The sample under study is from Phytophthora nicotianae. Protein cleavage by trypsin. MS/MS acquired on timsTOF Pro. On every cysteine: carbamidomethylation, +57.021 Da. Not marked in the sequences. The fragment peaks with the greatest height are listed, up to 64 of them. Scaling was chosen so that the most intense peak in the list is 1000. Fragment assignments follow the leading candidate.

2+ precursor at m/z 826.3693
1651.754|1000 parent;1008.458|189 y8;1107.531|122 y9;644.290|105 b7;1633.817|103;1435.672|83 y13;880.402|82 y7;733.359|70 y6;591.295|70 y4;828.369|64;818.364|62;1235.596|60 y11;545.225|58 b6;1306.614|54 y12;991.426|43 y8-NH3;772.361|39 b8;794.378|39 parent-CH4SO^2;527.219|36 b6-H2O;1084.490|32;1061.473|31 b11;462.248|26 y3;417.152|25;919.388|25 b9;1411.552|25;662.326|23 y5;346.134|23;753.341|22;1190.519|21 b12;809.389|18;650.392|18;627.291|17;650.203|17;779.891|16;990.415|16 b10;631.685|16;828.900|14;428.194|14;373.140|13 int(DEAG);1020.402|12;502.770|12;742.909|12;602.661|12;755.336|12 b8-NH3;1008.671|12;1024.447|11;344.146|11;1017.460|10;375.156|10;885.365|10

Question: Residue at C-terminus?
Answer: R, arginine.

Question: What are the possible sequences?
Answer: TDEAGAVQM[Oxidation]AAEWTR, probability 0.99

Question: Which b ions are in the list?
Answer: b6, b7, b8, b9, b10, b11 and b12.

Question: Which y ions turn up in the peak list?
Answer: y3, y4, y5, y6, y7, y8, y9, y11, y12 and y13.